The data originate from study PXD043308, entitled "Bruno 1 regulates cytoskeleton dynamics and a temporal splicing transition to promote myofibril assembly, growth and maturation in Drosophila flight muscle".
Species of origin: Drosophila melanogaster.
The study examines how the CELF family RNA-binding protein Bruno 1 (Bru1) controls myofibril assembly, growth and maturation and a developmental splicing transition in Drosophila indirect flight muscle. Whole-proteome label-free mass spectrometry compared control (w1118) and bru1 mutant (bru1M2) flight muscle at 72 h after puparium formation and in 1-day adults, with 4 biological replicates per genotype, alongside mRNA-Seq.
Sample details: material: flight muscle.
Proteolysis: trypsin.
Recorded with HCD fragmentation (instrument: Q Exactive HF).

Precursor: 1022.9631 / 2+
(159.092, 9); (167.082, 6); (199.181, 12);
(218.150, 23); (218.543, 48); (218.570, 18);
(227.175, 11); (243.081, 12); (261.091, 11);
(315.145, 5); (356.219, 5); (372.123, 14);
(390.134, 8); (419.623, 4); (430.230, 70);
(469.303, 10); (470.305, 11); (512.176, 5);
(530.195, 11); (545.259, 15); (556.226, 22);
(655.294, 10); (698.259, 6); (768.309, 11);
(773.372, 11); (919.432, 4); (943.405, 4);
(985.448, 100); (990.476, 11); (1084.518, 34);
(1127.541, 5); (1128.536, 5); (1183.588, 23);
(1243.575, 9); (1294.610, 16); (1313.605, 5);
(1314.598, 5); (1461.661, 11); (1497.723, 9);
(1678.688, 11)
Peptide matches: {"EMEASWQVVPDEVDPDAK": "near certain"}
Calculated mass: 2043.9095 Da
Explained intensity: 64%
Stretches of unproven order: E1-M2, A4-S5, W6-Q7, P10-D11, E12-V13, P15-D16, A17-K18
Ions assigned: {"159.092": "imm W", "218.150": "y2", "243.081": "b2-H2O", "261.091": "b2", "315.145": "WQ internal", "372.123": "b3-H2O", "390.134": "b3", "430.230": "y4", "530.195": "b5-H2O", "545.259": "y5", "556.226": "PDEVD internal", "773.372": "y7", "943.405": "b8-H2O", "985.448": "y9", "1084.518": "y10", "1183.588": "y11", "1294.610": "y12-NH3", "1497.723": "y13"}